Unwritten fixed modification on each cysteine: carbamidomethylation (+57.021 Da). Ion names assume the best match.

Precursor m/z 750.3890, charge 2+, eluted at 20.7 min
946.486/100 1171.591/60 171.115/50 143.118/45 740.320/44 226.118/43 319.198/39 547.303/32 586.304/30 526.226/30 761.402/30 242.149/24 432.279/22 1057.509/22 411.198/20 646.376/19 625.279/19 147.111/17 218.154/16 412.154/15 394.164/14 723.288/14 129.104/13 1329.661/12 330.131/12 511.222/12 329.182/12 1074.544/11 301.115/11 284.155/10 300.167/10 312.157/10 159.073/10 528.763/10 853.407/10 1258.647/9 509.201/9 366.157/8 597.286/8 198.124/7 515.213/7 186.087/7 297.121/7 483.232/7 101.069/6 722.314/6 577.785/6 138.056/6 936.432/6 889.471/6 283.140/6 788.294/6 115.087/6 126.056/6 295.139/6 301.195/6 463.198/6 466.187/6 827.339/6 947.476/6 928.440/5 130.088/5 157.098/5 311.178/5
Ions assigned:
147.111	y1+
218.154	y2+
319.198	y3+
432.279	y4+
547.303	y5+
646.376	y6+
761.402	y7+
889.471	y8+
946.486	y9+
1074.544	y10+
1171.591	y11+
586.304	y11++
1258.647	y12+
1329.661	y13+
171.115	b2+
242.149	b3+
329.182	b4+
129.104	y1-H2O+
130.088	y1-NH3+
1057.509	y10-NH3+
528.763	y10-H2O++
577.785	y11-NH3++
936.432	b10-NH3+
143.118	a2+
186.087	internal QG
198.124	internal PQ-CO
226.118	internal PQ
283.140	internal PQG
301.115	internal GQD
330.131	internal DVD
411.198	internal PQGQ
526.226	internal PQGQD
Candidates:
* AVASPQGQDVDITAK (99%)
Modified residues: none; Calculated monoisotopic mass: 1498.7627 Da; Error: +0.5 ppm; Intensity explained: 71%; Bond coverage: 13 of 14; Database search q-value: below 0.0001

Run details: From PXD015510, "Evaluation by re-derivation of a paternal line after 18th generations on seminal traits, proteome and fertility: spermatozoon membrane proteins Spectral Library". The sample was taken from Oryctolagus cuniculus cuniculus. The sample: strain: paternal line R; material: spermatozoa. Digest: trypsin. Instrument = TripleTOF 5600.